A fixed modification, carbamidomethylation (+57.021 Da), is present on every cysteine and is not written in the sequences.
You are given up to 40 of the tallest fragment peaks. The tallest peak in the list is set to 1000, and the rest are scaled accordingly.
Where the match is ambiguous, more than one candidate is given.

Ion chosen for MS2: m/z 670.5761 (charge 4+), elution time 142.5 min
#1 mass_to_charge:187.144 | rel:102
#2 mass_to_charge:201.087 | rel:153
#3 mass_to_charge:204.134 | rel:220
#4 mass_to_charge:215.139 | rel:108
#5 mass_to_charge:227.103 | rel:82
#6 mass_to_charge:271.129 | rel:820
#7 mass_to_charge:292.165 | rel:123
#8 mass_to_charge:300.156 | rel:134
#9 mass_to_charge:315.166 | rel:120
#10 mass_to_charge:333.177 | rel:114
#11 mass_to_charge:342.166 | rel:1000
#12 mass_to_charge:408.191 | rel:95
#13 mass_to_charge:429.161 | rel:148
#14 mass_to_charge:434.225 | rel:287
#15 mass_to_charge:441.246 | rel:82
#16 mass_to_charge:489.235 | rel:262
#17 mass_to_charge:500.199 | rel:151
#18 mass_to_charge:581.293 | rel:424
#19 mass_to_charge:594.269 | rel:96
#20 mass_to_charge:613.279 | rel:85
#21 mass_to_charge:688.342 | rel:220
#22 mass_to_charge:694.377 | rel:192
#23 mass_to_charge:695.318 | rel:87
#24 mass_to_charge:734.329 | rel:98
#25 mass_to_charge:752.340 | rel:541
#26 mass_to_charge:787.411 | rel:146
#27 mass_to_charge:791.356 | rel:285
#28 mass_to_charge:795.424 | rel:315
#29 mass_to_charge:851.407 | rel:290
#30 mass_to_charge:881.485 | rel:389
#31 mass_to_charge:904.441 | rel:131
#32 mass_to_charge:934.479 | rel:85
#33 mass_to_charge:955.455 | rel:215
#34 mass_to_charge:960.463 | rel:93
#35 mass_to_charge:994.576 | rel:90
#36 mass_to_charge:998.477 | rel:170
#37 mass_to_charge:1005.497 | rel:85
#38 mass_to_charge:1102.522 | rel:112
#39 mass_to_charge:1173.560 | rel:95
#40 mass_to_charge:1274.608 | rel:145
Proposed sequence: YKPESDAITAESITAFCTLFTEGK (firm)
Mods: only the fixed ones
Monoisotopic mass: 2678.2785 Da
Precursor neutral mass: 2678.275 Da
Peaks accounted for: 204.134 is y2 | 333.177 is y3 | 434.225 is y4 | 581.293 is y5 | 694.377 is y6 | 795.424 is y7 | 955.455 is y8 | 1102.522 is y9 | 1173.560 is y10 | 1274.608 is y11 | 292.165 is b2 | 791.356 is b7 | 904.441 is b8 | 1005.497 is b9 | 315.166 is y3-H2O | 300.156 is internal DAI | 429.161 is internal PESD | 500.199 is internal PESDA | 613.279 is internal PESDAI

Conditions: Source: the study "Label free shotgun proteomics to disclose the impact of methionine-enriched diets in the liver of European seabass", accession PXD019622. Sample species: Dicentrarchus labrax. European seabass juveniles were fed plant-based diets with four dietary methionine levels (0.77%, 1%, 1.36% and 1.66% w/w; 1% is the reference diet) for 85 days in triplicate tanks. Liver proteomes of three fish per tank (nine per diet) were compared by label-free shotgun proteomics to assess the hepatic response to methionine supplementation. Enzyme: trypsin. Mass spectrometer: Q Exactive.